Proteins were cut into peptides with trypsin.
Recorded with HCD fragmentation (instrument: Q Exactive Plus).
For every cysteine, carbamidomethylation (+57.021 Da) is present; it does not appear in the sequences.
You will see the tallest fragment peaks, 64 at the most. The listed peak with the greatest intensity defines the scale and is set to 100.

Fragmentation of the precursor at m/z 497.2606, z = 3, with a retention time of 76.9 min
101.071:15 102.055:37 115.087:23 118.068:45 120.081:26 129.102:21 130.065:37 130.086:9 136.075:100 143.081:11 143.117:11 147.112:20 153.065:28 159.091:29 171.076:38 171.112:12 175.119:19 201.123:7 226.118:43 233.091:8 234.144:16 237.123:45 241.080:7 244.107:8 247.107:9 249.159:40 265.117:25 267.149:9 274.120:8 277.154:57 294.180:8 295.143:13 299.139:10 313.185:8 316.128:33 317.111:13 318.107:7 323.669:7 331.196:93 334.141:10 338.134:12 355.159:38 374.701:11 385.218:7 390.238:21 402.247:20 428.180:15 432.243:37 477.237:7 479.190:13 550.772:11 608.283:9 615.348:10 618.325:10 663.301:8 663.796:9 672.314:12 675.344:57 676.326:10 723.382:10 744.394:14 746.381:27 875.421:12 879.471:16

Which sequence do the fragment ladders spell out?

The precursor ion (m/z 497.2606, charge 3+) has a neutral mass of 1488.760 Da.

Start at 19.018 (water plus a proton) and follow the y series from the C-terminus:
y1 147.112: +128.094 = K
y2 234.144: +87.032 = S
y3 331.196: +97.052 = P
y4 432.243: +101.047 = T
y5 618.325: +186.082 = W
y6 675.344: +57.019 = G
y7 746.381: +71.037 = A
y8 875.421: +129.040 = E
The whole peptide (MH+) lies 614.35 above the last y ion, matching a stretch that the mass alone does not identify

Take a proton (1.007) as the start and read the b series from the N-terminus:
b2 277.154: +276.147 = a gap that may be L/I + Y (this step gives no order)
b3 390.238: +113.084 = L/I
b5 615.348: +225.110 = a gap that may be P + Q (this step gives no order)
b6 744.394: +129.046 = E

Sequence with mass gaps: {276.147}L{225.110}EAGWTPSK. Read L as L or I.

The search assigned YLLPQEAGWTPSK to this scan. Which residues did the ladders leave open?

Gap 276.147 -> YL (276.147)
Gap 225.110 -> PQ (225.111)
Its calculated mass is 1488.761 Da, and the precursor gives 1488.760.

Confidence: near certain
Matched peaks: Q immonium (101.071) | E immonium (102.055) | y1-H2O (129.102) | y1-NH3 (130.086) | Y immonium (136.075) | y1 (147.112) | W immonium (159.091) | internal PQ (226.118) | y2 (234.144) | internal GW (244.107) | a2 (249.159) | b2 (277.154) | y3-H2O (313.185) | y3 (331.196) | internal PQE (355.159) | b3 (390.238) | y4 (432.243) | y10²⁺ (550.772) | b5 (615.348) | y5 (618.325) | y6 (675.344) | b6 (744.394) | y7 (746.381) | y8 (875.421)